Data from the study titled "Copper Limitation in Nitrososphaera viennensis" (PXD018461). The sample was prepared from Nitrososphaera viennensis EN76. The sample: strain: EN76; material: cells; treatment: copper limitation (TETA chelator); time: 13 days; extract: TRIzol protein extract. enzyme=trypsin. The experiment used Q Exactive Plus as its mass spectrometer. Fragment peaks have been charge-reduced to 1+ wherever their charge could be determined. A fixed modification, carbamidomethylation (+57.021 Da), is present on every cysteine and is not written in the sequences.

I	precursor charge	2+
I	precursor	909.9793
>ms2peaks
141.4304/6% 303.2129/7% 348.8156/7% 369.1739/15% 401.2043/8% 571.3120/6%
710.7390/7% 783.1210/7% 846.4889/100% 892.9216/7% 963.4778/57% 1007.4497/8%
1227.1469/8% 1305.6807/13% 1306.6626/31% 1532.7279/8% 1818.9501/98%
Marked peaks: 963.4778 (y8) | 1305.6807 (y12) | 401.2043 (b4) | 571.3120 (b6) | 1818.9501 (prec)
Shortlist:
1) LASELGLATPSLNHHMK | good
Formula: C79H131N23O24S
Intensity explained: 47%
Cleavages seen: 4 of 16
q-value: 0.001
Protein: HTH arsR-type domain-containing protein (NVIE_019100, A0A060HSM6)
Location: 44-60
Protein's organism: Nitrososphaera viennensis
Measured neutral mass: 1817.944 Da
Order not fixed by the main ion series: L1-E4, L7-T9, P10-K17